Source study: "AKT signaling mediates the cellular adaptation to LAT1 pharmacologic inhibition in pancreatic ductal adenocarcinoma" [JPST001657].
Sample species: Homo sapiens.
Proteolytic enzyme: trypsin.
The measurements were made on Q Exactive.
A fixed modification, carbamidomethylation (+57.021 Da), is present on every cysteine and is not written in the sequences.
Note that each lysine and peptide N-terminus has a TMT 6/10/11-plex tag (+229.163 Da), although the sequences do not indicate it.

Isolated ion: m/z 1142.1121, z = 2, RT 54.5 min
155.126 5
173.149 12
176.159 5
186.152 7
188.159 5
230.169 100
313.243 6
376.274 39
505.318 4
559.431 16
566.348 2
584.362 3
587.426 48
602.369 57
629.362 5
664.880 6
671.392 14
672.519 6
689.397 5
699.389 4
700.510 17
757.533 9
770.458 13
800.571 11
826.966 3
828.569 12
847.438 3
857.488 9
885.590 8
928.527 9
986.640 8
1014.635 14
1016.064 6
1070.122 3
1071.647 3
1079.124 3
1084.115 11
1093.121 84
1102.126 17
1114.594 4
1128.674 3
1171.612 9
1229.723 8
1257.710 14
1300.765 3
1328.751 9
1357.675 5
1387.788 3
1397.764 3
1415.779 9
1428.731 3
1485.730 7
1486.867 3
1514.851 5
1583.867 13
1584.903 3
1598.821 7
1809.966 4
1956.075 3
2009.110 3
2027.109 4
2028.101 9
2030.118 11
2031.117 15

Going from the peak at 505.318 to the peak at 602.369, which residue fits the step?
That is a gap of 97.051, so it matches proline (P) (residue mass 97.053).

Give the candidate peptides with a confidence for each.
- KLGAGEGGEASVS[Phospho]PEK (99%)

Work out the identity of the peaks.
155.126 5 unassigned
173.149 12 unassigned
176.159 5 unassigned
186.152 7 unassigned
188.159 5 unassigned
230.169 100 intact tag
313.243 6 unassigned
376.274 39 y1
505.318 4 y2
559.431 16 a1
566.348 2 unassigned
584.362 3 y3-H2O
587.426 48 b1
602.369 57 y3
629.362 5 b9(2+)
664.880 6 b10(2+)
671.392 14 y4-H3PO4
672.519 6 a2
689.397 5 unassigned
699.389 4 b11-H2O(2+)
700.510 17 b2
757.533 9 b3
770.458 13 y5-H3PO4
800.571 11 a4
826.966 3 unassigned
828.569 12 b4
847.438 3 unassigned
857.488 9 y6-H3PO4
885.590 8 b5
928.527 9 y7-H3PO4
986.640 8 a6
1014.635 14 b6
1016.064 6 unassigned
1070.122 3 unassigned
1071.647 3 b7
1079.124 3 unassigned
1084.115 11 unassigned
1093.121 84 precursor-H3PO4(2+)
1102.126 17 unassigned
1114.594 4 y9-H3PO4
1128.674 3 b8
1171.612 9 y10-H3PO4
1229.723 8 a9
1257.710 14 b9
1300.765 3 a10
1328.751 9 b10
1357.675 5 y12-H3PO4
1387.788 3 a11
1397.764 3 b11-H2O
1415.779 9 b11
1428.731 3 unassigned
1485.730 7 y14-H3PO4
1486.867 3 a12
1514.851 5 b12
1583.867 13 b13-H3PO4
1584.903 3 unassigned
1598.821 7 y15-H3PO4
1809.966 4 b15-H3PO4
1956.075 3 unassigned
2009.110 3 unassigned
2027.109 4 unassigned
2028.101 9 unassigned
2030.118 11 unassigned
2031.117 15 unassigned

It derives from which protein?
Treacle protein (TCOF1, Q13428), residues 1366 to 1381.

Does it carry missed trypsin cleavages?
1, on the C-terminal side of K1.